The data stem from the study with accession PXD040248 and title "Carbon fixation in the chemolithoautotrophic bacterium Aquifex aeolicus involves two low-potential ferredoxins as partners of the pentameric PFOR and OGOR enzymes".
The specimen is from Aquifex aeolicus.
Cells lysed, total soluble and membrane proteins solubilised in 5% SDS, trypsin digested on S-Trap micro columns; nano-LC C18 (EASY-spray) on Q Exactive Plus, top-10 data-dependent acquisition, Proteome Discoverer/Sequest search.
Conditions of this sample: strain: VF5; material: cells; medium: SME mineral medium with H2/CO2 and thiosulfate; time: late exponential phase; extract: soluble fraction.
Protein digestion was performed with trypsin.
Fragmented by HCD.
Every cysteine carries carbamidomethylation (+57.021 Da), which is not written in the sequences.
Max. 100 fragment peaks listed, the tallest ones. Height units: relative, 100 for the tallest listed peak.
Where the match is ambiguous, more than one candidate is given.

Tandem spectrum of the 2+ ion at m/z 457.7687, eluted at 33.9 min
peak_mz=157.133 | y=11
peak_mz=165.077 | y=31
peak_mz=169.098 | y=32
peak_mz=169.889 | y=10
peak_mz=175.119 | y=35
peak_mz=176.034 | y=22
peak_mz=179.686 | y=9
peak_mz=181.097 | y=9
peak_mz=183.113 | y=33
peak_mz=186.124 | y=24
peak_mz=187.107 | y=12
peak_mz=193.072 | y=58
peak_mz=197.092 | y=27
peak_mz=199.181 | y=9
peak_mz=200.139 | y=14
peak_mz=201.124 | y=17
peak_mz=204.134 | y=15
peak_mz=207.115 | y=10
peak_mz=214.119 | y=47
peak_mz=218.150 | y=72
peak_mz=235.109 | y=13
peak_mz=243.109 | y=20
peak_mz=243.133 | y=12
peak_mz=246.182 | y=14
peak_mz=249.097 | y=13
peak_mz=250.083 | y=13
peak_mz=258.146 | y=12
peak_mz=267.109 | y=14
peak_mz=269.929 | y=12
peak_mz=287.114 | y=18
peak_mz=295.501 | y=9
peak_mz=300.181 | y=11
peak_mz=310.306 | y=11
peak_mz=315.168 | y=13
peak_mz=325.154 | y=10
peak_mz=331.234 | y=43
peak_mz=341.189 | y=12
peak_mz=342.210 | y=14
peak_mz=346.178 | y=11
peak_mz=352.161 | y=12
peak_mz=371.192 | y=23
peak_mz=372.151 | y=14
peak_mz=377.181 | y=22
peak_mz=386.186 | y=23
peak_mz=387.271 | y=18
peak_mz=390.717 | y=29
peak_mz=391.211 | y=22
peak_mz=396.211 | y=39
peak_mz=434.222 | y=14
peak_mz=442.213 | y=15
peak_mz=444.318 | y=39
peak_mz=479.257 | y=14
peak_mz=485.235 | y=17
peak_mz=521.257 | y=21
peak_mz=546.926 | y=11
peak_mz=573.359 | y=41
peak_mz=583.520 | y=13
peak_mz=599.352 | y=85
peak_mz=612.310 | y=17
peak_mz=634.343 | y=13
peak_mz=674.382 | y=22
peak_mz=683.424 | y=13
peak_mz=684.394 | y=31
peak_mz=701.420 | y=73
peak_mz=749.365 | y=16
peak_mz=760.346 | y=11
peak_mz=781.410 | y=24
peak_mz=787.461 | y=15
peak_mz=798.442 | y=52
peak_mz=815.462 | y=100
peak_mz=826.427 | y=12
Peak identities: 815.46 is y7; 701.42 is y6; 218.15 is y2; 798.44 is y7-NH3; 214.12 is b2; 331.23 is y3; 573.36 is y5; 444.32 is y4; 684.39 is y6-NH3; 197.09 is b2-NH3; 186.12 is a2; 371.19 is internal-QEL; 201.12 is y2-NH3; 485.24 is internal-NQEL; 200.14 is y2-H2O; 342.21 is y6-H2O++; 372.15 is internal-NQE; 325.15 is b3-NH3
Proposed peptide: VNQELIAK
ID confidence: 99%
Modified residues: none; Monoisotopic mass: 913.5233 Da; Mass error: -0.5 ppm; Protein: diguanylate cyclase (aq_689, O66912); Protein positions: 148-155; Species: Aquifex aeolicus; Neutral mass: 913.523 Da; Order not fixed by the main ion series: A7-K8